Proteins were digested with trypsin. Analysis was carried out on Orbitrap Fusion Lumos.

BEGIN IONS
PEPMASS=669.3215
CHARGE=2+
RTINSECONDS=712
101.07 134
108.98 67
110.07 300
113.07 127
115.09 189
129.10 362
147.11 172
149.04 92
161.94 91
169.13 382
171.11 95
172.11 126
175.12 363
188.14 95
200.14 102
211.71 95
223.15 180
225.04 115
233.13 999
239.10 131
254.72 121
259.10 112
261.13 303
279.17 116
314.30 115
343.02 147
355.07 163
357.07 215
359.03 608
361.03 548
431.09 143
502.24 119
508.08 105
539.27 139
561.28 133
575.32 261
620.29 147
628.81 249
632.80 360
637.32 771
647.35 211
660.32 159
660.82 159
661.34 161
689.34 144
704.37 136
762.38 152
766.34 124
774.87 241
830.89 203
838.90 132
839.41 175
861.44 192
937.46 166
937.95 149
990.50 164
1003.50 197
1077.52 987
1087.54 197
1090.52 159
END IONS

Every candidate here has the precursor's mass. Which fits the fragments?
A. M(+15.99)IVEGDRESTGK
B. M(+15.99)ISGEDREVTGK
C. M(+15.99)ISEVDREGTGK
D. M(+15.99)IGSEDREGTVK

(C)
Number of matched b and y ions: 4 for A, 5 for B, 8 for C and 4 for D.

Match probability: 99%
Peak labels: y1-H2O 129.10, y1 147.11, a2 233.13, b2 261.13, y10²⁺ 539.27, p-CH4SO²⁺ 637.32, y6 647.35, p-H2O²⁺ 660.32, p-NH3²⁺ 660.82, y7 762.38, y8 861.44, y9 990.50, y10 1077.52